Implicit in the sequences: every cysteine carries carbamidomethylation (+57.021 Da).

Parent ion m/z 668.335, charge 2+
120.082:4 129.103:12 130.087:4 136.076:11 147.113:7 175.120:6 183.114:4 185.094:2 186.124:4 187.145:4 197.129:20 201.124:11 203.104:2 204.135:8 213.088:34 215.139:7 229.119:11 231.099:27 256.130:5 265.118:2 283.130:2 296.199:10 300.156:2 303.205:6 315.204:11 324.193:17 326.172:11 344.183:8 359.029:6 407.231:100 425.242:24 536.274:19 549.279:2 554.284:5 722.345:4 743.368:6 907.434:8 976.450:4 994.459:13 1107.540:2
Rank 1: IDISGQNSW(diox)VGK (0.85) or something else (0.15)
Chemical formula: C57H90N16O21
Theoretical neutral mass: 1334.6466 Da
Matched intensity: 26%
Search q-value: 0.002
Species: Arabidopsis thaliana
Measured neutral mass: 1334.655 Da
Residues whose order the peaks leave open: I1-D2, G5-Q6, N7-W9
Peak assignments:
y1 147.113
y2 204.135
y3 303.205
y6 722.345
y8 907.434
y9 994.459
y10 1107.540
y10^2+ 554.284
b2 229.119
y1-H2O 129.103
y1-NH3 130.087
y2-H2O 186.124
y9-H2O 976.450
b3-H2O 324.193
a2 201.124

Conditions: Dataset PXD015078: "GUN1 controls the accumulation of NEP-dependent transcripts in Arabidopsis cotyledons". The sample derives from Arabidopsis thaliana. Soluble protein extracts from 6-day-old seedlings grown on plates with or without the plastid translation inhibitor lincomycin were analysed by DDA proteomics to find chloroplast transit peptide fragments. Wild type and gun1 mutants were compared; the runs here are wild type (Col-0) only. Conditions of this sample: strain: Col-0; genotype: wild type; material: seedlings (cotyledons); treatment: none (no lincomycin); time: 6 days after sowing; extract: soluble protein fraction. Enzymatic digestion was performed using trypsin. MS/MS acquired on Q Exactive.